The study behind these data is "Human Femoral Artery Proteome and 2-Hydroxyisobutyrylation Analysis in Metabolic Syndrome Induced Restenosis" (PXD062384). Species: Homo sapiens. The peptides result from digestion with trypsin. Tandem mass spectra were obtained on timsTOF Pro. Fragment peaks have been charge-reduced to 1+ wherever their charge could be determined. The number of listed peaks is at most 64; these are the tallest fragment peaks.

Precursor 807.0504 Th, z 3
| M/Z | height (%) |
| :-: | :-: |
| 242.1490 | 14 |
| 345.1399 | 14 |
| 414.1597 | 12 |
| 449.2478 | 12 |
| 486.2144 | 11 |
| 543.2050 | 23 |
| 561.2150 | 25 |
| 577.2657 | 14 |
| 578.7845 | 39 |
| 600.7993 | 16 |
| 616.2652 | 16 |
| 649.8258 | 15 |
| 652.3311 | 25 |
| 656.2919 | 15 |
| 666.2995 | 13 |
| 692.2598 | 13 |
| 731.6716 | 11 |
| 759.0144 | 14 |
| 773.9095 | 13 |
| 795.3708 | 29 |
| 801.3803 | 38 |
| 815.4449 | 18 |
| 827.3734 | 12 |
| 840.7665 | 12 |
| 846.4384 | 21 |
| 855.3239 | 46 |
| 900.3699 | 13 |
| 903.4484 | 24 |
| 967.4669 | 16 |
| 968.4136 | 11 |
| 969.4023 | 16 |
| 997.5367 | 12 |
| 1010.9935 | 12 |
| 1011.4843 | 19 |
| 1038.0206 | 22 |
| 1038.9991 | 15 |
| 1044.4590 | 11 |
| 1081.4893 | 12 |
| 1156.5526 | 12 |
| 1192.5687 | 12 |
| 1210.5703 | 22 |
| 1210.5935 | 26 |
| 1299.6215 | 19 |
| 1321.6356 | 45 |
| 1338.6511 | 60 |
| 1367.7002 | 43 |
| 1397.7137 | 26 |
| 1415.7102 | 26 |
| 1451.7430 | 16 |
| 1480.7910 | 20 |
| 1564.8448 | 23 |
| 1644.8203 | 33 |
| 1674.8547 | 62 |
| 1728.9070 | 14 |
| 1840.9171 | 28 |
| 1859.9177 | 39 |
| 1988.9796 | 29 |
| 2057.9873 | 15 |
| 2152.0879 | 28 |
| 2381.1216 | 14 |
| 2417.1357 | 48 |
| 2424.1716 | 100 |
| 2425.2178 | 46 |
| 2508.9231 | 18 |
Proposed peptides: not identified